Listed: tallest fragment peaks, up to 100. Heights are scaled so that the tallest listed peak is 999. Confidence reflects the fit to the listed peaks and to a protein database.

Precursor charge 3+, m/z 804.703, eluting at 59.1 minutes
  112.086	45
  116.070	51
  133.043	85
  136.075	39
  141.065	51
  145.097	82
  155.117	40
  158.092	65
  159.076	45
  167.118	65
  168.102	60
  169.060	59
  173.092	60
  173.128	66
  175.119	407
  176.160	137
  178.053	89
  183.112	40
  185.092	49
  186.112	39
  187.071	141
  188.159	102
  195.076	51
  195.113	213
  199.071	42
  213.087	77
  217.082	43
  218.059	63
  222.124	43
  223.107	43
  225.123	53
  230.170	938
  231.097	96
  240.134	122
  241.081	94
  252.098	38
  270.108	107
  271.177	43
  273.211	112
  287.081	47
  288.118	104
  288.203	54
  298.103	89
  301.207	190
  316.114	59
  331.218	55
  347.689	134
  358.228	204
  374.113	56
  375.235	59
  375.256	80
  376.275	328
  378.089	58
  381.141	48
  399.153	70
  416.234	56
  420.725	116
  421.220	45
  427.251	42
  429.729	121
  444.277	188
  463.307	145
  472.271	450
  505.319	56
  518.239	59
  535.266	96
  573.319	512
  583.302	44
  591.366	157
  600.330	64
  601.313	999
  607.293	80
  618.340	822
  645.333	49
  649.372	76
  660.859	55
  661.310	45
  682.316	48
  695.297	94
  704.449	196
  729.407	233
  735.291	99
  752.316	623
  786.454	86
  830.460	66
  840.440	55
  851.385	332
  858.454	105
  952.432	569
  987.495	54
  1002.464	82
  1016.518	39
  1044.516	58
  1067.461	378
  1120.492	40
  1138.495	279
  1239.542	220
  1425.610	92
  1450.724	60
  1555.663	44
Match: AGNEK(tmt)EEGETADTVGC(cam)C(cam)SLR [0.99]
PTMs: a TMT 6/10/11-plex tag on K5, carbamidomethylation on C16 and carbamidomethylation on C17 | Molecular formula: C92[13C]4H159N28[15N]O39S2 | Explained intensity: 43% | Bond coverage: 15 of 19 | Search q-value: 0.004 | Protein: DNA topoisomerase 1 (TOP1, P11387) | Neutral mass: 2411.087 Da | Order not shown by the fragments: A1-K5
Explained peaks:
230.170 → whole tag
752.316 → y6
952.432 → y8
175.119 → y1
1067.461 → y9
851.385 → y7
1138.495 → y10
729.407 → b5
1239.542 → y11
429.729 → b6 2+
420.725 → b6-H2O 2+
270.108 → int(GET-H2O)
858.454 → b6
288.118 → int(GET)
735.291 → y6-NH3
535.266 → y4
695.297 → y5
1425.610 → y13
298.103 → int(EEG-H2O)
133.043 → immonium C(cam)
830.460 → a6
158.092 → y1-NH3
375.235 → y3
518.239 → y4-NH3
316.114 → int(EEG)
1044.516 → b8
378.089 → int(GC(cam)C(cam))
840.440 → b6-H2O
288.203 → y2
987.495 → b7
112.086 → immonium R-NH3
421.220 → b6-NH3 2+
271.177 → y2-NH3
1120.492 → y10-H2O
1016.518 → a8

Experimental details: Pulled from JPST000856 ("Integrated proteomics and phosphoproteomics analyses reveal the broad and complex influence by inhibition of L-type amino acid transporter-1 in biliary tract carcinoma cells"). Biological source: Homo sapiens. Enzyme: trypsin. MS instrument: Q Exactive.